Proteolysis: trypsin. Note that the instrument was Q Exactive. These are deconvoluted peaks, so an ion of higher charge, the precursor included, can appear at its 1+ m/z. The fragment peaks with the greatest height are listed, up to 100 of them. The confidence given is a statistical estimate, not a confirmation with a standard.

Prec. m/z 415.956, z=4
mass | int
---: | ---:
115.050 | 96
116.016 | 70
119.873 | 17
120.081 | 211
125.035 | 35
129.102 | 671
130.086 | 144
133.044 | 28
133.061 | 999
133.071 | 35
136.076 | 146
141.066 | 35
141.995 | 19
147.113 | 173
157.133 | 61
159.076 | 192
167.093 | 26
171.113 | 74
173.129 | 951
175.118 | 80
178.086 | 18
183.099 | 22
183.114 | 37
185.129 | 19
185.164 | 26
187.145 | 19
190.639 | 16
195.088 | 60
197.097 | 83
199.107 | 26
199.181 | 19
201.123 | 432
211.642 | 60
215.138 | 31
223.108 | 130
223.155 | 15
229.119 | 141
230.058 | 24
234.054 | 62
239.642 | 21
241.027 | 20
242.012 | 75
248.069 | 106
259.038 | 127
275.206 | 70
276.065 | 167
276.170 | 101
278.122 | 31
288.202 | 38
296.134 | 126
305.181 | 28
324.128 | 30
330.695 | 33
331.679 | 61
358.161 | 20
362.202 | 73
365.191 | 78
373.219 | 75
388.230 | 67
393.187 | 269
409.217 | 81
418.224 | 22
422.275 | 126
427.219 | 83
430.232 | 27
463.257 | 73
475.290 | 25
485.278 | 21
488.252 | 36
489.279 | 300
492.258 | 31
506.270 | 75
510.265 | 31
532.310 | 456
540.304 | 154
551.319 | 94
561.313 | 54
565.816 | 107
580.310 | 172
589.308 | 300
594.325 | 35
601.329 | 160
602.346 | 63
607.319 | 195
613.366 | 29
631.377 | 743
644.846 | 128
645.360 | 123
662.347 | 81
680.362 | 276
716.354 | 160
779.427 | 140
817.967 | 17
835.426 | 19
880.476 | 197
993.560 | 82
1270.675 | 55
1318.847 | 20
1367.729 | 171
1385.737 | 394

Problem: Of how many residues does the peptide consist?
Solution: It contains 14 residues.

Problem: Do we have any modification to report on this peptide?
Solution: Yes. To be listed: carbamidomethylation on C2.

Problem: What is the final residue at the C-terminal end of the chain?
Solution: Lysine, symbol K.

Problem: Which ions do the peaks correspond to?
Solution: 147.11 is y(1) +K, 275.21 is y(2) +K, 422.28 is y(3) +F, 211.64 is y(3) 2+, 551.32 is y(4) +E, 680.36 is y(5) +E, 779.43 is y(6) +V, 880.48 is y(7) +T, 993.56 is y(8) +L, 565.82 is y(9) 2+ +H, 594.33 is y(10) 2+ +G, 644.85 is y(11) 2+ +T, 430.23 is y(11) 3+, 1385.74 is y(12) +P, 276.07 is b(2) +DC[Carbamidomethyl], 129.10 is y(1)-H2O, 130.09 is y(1)-NH3, 662.35 is y(5)-H2O, 331.68 is y(5)-H2O 2+, 1270.68 is y(11)-H2O, 1367.73 is y(12)-H2O, 248.07 is a(2), 278.12 is internal TGH-H2O, 296.13 is internal TGH, 358.16 is internal VEE, 393.19 is internal PTGH, 409.22 is internal TGHL, 506.27 is internal PTGHL, 607.32 is internal PTGHLT, 120.08 is imm(F), 133.04 is imm(C(cam))

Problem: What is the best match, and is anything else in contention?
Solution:
#1 DC[Carbamidomethyl]PTGHLTVEEFKK, secure

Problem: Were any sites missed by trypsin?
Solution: 1 in total, after K13.